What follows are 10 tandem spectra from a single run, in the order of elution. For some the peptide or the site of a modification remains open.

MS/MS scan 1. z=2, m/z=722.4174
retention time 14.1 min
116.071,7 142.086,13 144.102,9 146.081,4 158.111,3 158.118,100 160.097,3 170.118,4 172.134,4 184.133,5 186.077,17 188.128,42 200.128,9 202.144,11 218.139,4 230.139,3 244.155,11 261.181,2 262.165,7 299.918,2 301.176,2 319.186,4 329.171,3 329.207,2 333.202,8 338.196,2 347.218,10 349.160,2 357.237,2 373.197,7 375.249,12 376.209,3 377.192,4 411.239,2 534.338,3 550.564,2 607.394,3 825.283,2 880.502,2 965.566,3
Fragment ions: -
Putative peptide: no confident match
Neutral mass: 1442.820 Da

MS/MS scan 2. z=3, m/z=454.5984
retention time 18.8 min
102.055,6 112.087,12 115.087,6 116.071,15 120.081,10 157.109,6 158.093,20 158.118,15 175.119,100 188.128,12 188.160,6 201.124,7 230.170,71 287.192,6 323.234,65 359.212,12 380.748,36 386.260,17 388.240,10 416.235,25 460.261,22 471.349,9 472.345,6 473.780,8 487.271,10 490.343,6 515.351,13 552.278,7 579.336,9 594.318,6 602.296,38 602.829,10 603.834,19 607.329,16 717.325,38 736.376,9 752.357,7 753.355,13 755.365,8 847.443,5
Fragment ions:
m/z 175.119: y1
m/z 323.234: y3^2+
m/z 380.748: y4^2+
m/z 473.780: y6^2+
m/z 287.192: b1
m/z 416.235: b2
m/z 487.271: b3
m/z 602.296: b4
m/z 717.325: b5
m/z 157.109: y1-H2O
m/z 158.093: y1-NH3
m/z 515.351: y2-NH3
m/z 388.240: a2
m/z 471.349: int. LK(tmt)
m/z 102.055: imm E
m/z 112.087: imm R-NH3
m/z 230.170: intact tag
Putative peptide: (tmt)-GEADDLK(tmt)R (very strong)
Neutral mass: 1360.773 Da

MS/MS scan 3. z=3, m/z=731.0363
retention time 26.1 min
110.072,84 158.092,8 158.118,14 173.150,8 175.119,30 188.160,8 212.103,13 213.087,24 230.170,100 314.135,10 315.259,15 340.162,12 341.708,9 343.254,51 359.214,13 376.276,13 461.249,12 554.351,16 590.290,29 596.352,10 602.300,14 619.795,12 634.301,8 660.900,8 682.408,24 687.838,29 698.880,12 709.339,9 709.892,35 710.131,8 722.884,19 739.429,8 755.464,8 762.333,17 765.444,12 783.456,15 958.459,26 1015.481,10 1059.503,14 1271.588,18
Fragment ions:
m/z 175.119: y1
m/z 461.249: y4
m/z 590.290: y5
m/z 762.333: y7
m/z 958.459: y9
m/z 1059.503: y10
m/z 1271.588: y12
m/z 343.254: b1
m/z 554.351: b3
m/z 682.408: b4
m/z 783.456: b5
m/z 158.092: y1-NH3
m/z 765.444: b5-H2O
m/z 315.259: a1
m/z 755.464: a5
m/z 212.103: int. PN
m/z 213.087: int. PD
m/z 314.135: int. PDT
m/z 340.162: int. PNQ
m/z 110.072: imm H
m/z 230.170: intact tag
Putative peptide: (tmt)-LPNQTHPDTPVGDESQAR (very strong)
Protein match: Serine--tRNA ligase, mitochondrial (Sars2, Q9JJL8)
Neutral mass: 2190.087 Da

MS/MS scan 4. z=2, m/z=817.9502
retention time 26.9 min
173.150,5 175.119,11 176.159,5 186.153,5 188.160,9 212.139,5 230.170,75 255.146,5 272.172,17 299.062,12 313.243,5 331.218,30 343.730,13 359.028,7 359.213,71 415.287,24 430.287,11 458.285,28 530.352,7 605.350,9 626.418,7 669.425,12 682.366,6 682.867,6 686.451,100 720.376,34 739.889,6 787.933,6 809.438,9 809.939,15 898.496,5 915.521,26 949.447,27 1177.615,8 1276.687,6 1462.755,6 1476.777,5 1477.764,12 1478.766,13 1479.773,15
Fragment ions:
m/z 175.119: y1
m/z 272.172: y2
m/z 686.451: y4
m/z 915.521: y6
m/z 1177.615: y8
m/z 1276.687: y9
m/z 359.213: b1
m/z 458.285: b2
m/z 605.350: b3
m/z 720.376: b4
m/z 949.447: b6
m/z 682.366: b8^2+
m/z 255.146: y2-NH3
m/z 669.425: y4-NH3
m/z 898.496: y6-NH3
m/z 331.218: a1
m/z 430.287: a2
m/z 809.438: parent-NH3^2+
m/z 415.287: int. GK(tmt)
m/z 230.170: intact tag
m/z 682.867: b8^2+ 13C
m/z 809.939: parent-NH3^2+ 13C
Putative peptide: (tmt)-EVFDNDGK(tmt)PR (very strong)
Protein match: Protein phosphatase 3 catalytic subunit alpha (Ppp3ca, P63328)
Neutral mass: 1633.886 Da

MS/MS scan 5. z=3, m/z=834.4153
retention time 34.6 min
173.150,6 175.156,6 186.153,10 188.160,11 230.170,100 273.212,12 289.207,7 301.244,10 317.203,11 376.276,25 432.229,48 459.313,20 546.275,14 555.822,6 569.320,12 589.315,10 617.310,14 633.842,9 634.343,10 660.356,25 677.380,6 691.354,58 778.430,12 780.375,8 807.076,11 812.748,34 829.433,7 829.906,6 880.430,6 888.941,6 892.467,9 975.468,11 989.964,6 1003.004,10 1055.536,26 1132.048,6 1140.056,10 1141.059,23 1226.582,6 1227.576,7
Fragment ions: -
Putative peptide: unidentified
Neutral mass: 2500.224 Da

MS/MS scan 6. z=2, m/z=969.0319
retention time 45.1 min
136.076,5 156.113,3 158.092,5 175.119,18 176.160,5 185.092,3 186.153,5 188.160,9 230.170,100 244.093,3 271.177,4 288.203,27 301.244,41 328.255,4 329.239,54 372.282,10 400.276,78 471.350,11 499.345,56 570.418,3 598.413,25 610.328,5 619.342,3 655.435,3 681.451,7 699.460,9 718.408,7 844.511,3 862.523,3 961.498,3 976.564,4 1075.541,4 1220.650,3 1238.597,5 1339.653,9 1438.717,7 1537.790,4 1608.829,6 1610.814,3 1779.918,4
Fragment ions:
m/z 175.119: y1
m/z 288.203: y2
m/z 619.342: y5
m/z 718.408: y6
m/z 961.498: y8
m/z 1075.541: y9
m/z 1238.597: y10
m/z 1339.653: y11
m/z 1438.717: y12
m/z 1537.790: y13
m/z 1608.829: y14
m/z 329.239: b1
m/z 400.276: b2
m/z 499.345: b3
m/z 598.413: b4
m/z 699.460: b5
m/z 862.523: b6
m/z 976.564: b7
m/z 158.092: y1-NH3
m/z 271.177: y2-NH3
m/z 681.451: b5-H2O
m/z 844.511: b6-H2O
m/z 301.244: a1
m/z 372.282: a2
m/z 471.350: a3
m/z 570.418: a4
m/z 244.093: int. NE
m/z 136.076: imm Y
m/z 230.170: intact tag
Putative peptide: (tmt)-VAVVTYNNEVTTEIR (very strong)
Protein match: Collagen alpha-3(VI) chain (Col6a3, E9PWQ3)
Neutral mass: 1936.049 Da

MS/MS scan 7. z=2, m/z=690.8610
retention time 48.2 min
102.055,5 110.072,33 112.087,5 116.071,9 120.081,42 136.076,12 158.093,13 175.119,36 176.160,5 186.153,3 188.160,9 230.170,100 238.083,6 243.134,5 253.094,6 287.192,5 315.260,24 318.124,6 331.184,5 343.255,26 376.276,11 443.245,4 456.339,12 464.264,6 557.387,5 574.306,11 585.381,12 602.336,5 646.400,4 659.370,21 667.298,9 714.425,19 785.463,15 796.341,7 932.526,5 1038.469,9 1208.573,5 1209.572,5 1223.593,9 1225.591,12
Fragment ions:
m/z 175.119: y1
m/z 667.298: y5
m/z 796.341: y6
m/z 1038.469: y8
m/z 343.255: b1
m/z 456.339: b2
m/z 585.381: b3
m/z 714.425: b4
m/z 785.463: b5
m/z 932.526: b6
m/z 158.093: y1-NH3
m/z 318.124: y2-NH3
m/z 315.260: a1
m/z 557.387: a3
m/z 243.134: int. LE
m/z 102.055: imm E
m/z 112.087: imm R-NH3
m/z 120.081: imm F
m/z 230.170: intact tag
Putative peptide: (tmt)-LLEEAFNC(cam)R (very strong)
Protein match: Thimet oligopeptidase (Thop1, Q8C1A5)
Neutral mass: 1379.707 Da

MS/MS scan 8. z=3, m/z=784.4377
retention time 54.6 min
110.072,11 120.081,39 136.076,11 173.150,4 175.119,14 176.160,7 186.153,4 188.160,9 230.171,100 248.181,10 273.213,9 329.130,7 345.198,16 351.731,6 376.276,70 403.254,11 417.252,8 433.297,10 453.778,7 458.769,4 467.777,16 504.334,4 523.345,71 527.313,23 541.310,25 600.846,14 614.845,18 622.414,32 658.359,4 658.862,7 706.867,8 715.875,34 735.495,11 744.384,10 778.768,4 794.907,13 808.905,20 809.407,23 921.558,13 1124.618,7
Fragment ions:
m/z 376.276: y1
m/z 523.345: y2
m/z 622.414: y3
m/z 735.495: y4
m/z 921.558: y6
m/z 345.198: b1
m/z 351.731: b2^2+
m/z 417.252: b3^2+
m/z 467.777: b4^2+
m/z 541.310: b5^2+
m/z 614.845: b6^2+
m/z 658.359: b7^2+
m/z 715.875: b8^2+
m/z 744.384: b9^2+
m/z 808.905: b10^2+
m/z 458.769: b4-H2O^2+
m/z 706.867: b8-H2O^2+
m/z 778.768: parent-NH3^3+
m/z 120.081: imm F
m/z 230.171: intact tag
m/z 809.407: b10^2+ 13C
Putative peptide: (tmt)-DK(tmt)MTFFSDGELVFK(tmt) (very strong)
Protein match: Sarcalumenin (Srl, Q7TQ48)
Neutral mass: 2350.291 Da

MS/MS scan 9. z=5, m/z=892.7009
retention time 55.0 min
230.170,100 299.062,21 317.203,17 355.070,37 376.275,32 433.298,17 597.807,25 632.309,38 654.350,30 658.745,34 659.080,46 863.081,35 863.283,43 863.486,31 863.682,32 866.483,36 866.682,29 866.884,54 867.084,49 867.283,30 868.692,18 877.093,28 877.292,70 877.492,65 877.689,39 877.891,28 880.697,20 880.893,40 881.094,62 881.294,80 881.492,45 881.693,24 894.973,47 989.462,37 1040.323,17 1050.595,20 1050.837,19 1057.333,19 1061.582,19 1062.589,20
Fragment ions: -
Putative peptide: unidentified
Neutral mass: 4458.468 Da

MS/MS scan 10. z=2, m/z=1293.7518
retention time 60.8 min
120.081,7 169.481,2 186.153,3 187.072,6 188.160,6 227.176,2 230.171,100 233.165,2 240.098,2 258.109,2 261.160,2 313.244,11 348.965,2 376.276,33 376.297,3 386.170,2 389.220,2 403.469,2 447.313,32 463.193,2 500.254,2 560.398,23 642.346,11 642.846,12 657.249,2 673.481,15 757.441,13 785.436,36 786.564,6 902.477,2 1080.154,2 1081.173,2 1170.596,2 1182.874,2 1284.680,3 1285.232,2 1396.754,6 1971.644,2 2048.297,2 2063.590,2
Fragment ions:
m/z 376.276: y1
m/z 447.313: y2
m/z 560.398: y3
m/z 673.481: y4
m/z 786.564: y5
m/z 1080.154: y15^2+
m/z 785.436: b5
m/z 1170.596: b9
m/z 642.346: b10^2+
m/z 1396.754: b11
m/z 757.441: a5
m/z 1285.232: parent-NH3^2+
m/z 187.072: int. GE
m/z 227.176: int. LL
m/z 233.165: int. FI-CO
m/z 240.098: int. EQ-H2O
m/z 258.109: int. EQ
m/z 261.160: int. FI
m/z 386.170: int. PSSN
m/z 389.220: int. QFI
m/z 120.081: imm F
m/z 230.171: intact tag
m/z 642.846: b10^2+ 13C
Putative peptide: (ac)-AGEQK(tmt)PSSNLLEQFILLAK(tmt) (very strong)
Protein match: COP9 signalosome complex subunit 7b (Cops7b, Q8BV13)
Neutral mass: 2585.489 Da

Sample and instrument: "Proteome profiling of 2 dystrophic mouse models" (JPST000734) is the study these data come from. The biological source of the sample is Mus musculus. Sample details: strain: C57BL/6 background; material: tibialis anterior muscle; health: mixed: healthy and Duchenne muscular dystrophy models; time: 80 weeks of age; multiplexed genotypes: wild type, mdx, mdx52 (3 mice each); fraction: IEF fraction 49. Digestion: trypsin. Acquired on Q Exactive with HCD.